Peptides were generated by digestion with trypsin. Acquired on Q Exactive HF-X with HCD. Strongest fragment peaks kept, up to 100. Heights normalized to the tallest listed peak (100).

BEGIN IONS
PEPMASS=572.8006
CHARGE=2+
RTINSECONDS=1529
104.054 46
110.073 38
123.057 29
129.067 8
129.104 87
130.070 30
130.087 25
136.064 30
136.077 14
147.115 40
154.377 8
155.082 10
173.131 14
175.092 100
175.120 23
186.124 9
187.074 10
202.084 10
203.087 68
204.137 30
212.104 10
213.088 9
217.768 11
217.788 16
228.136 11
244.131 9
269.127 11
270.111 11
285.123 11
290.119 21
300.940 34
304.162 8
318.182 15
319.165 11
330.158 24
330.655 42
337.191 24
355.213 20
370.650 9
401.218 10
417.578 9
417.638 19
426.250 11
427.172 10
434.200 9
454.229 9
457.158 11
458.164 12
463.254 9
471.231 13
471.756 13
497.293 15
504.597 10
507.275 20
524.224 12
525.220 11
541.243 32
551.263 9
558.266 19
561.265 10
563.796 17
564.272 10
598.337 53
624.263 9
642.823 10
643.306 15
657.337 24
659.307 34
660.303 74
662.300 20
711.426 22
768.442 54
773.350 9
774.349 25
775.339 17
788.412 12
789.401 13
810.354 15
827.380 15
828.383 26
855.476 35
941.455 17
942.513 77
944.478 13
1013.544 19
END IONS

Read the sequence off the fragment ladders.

Precursor (2+) at m/z 572.8006: neutral mass 1143.587 Da.

Stepping through the y ions from the C-terminus, beginning from water plus a proton (19.018):
y1 147.115: +128.097 = K
y3 355.213: +208.098 = maybe A + H; order not shown
y4 426.250: +71.037 = A
y5 497.293: +71.043 = A
y6 598.337: +101.044 = T
y7 711.426: +113.089 = L/I
y8 768.442: +57.016 = G
y9 855.476: +87.034 = S
y10 942.513: +87.037 = S
y11 1013.544: +71.031 = A
Going from the last y ion to the whole peptide (MH+): 131.05 = M

b series | from N-terminus | start H+ (1.007):
b2 203.087: +202.080 = maybe A + M, or C + V, or T + T; order not shown
b3 290.119: +87.032 = S

Putting the steps together: MASSGLTAA(208.098 Da)K. This is not a full sequence. L is written for L/I.

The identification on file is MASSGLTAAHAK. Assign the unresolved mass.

208.098 Da is HA, whose residues add up to 208.096.
Total: 1143.571 Da calculated, 1143.587 Da from the precursor.

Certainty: 99%
Peak annotations: 104.054 (imm(M)), 110.073 (imm(H)), 129.104 (y1-H2O), 130.087 (y1-NH3), 147.115 (y1), 175.092 (a2), 203.087 (b2), 244.131 (internal-TAA), 290.119 (b3), 355.213 (y3), 426.250 (y4), 471.756 (y10(2+)), 497.293 (y5), 507.275 (y11(2+)), 563.796 (precursor-H2O(2+)), 598.337 (y6), 711.426 (y7), 768.442 (y8), 855.476 (y9), 942.513 (y10), 1013.544 (y11)